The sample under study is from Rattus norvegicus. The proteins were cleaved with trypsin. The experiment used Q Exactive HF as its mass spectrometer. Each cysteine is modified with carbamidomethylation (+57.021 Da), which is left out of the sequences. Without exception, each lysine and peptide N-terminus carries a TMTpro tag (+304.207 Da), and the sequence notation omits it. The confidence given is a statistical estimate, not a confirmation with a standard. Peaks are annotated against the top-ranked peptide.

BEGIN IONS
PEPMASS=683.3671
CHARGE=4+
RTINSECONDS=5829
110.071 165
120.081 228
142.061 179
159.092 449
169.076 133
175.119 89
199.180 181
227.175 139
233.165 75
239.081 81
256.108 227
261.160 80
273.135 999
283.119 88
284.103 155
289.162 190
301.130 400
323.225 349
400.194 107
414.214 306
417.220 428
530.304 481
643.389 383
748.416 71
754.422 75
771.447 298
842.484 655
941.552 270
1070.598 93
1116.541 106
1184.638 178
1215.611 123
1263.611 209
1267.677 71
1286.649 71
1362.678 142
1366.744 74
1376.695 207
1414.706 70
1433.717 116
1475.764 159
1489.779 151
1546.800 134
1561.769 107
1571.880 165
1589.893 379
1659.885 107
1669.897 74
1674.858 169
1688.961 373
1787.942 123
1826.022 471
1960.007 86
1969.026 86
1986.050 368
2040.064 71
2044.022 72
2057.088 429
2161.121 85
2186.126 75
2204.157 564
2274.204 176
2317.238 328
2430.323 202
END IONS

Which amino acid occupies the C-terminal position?
It is arginine (R).

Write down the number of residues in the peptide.
The peptide is 21 residues long.

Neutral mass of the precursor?
M = (m/z − 1.00728) × 4 = 2729.439 Da.

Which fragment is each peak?
110.071 → imm. H
120.081 → imm. F
159.092 → imm. W
175.119 → y1+
289.162 → y3+
400.194 → y4-NH3+
417.220 → y4+
530.304 → y5+
643.389 → y6+
754.422 → y7-NH3+
771.447 → y7+
842.484 → y8+
941.552 → y9+
1070.598 → y10+
1184.638 → y11+
1267.677 → y12-H2O+
1366.744 → y13-H2O+
1960.007 → b14+

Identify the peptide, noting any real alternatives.
NWLLFACHVTNEVAQLIQGGR
Reliability: 99%

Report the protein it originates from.
Mitochondrial pyruvate carrier 1 (Mpc1, P63031), residues 77 to 97 (not unique: other genes encoding it, 1).